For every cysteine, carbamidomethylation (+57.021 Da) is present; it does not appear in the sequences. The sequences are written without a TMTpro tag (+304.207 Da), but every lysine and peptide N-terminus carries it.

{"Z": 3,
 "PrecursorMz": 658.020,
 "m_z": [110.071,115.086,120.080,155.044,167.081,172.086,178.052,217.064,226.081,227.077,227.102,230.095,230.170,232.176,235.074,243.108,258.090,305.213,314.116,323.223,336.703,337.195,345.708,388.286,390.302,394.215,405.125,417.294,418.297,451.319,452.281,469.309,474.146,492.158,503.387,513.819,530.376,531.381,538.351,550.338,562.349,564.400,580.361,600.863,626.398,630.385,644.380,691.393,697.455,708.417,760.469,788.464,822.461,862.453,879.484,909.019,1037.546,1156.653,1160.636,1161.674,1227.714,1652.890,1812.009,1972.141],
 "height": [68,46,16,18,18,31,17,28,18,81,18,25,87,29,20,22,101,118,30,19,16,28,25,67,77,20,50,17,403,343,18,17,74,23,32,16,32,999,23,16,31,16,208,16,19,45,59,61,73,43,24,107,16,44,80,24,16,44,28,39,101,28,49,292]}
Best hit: LIPCM[Oxidation]SAGNQEK (confident)
Monoisotopic mass: 1971.0415 Da; Matched intensity: 63%; Measured neutral mass: 1971.038 Da; Residues whose order the peaks leave open: P3-C4, S6-A7
Marked peaks:
b2	531.381
b1	418.297
y1	451.319
y2	580.361
tag ion	305.213
b4	788.464
PC internal	258.090
y5	879.484
a1	390.302
y3-17	691.393
PCM[Oxidation] internal	405.125
y5-17	862.453
y3	708.417
a2	503.387
y2-18	562.349
M[Oxidation]S-18 internal	217.064
y3-18^2+	345.708
PC-28 internal	230.095
a4	760.469
PCM[Oxidation]S internal	492.158
NQ internal	243.108
M[Oxidation]S internal	235.074
y7	1037.546
y4	822.461

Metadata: The proteins were cleaved with trypsin. The peptides were measured on Orbitrap Exploris 480. Fragment m/z values are singly charged equivalents where a charge could be assigned, and as recorded otherwise.